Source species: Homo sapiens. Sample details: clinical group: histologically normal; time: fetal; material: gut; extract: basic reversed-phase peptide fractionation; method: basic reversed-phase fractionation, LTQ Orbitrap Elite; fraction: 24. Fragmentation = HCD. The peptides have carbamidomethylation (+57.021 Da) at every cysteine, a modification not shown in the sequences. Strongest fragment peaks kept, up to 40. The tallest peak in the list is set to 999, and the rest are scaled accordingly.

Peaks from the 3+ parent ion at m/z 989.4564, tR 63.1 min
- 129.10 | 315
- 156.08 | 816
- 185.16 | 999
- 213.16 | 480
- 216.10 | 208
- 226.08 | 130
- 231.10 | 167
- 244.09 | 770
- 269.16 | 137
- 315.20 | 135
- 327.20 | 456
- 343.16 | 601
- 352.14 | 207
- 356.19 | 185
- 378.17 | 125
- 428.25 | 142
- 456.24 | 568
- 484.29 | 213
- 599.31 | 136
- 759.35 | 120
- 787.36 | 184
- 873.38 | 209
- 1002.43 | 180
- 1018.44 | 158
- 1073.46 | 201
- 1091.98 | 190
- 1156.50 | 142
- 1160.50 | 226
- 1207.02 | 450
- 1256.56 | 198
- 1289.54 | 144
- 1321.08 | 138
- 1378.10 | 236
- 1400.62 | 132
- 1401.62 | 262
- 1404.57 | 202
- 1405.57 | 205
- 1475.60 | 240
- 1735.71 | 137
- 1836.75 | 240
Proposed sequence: LVNEVTEFAKTCVADESAENCDKSLH
Confidence: confident, 99%
Modified residues: only the fixed ones | Formula: C123H196N34O47S2 | Monoisotopic mass: 2965.3434 Da | Error: +1.4 ppm | Intensity explained: 72% | Backbone bonds with an ion: 16 of 25 | Protein: Albumin (ALB, P02768) | Protein positions: 66-91 | Residues the ladder does not order: L1-V2, V5-V13
Fragment assignments: y1 (156.08), a2 (185.16), b2 (213.16), int NE-CO (216.10), int NE-H2O (226.08), int TE (231.10), int NE (244.09), y2 (269.16), b3 (327.20), int VNE (343.16), y3 (356.19), int TEF (378.17), a4 (428.25), b4 (456.24), y4 (484.29), y5 (599.31), y6 (759.35), y7 (873.38), y8 (1002.43), y9 (1073.46), y10 (1160.50), y11 (1289.54), y12 (1404.57), y12 isotope (1405.57), y13 (1475.60)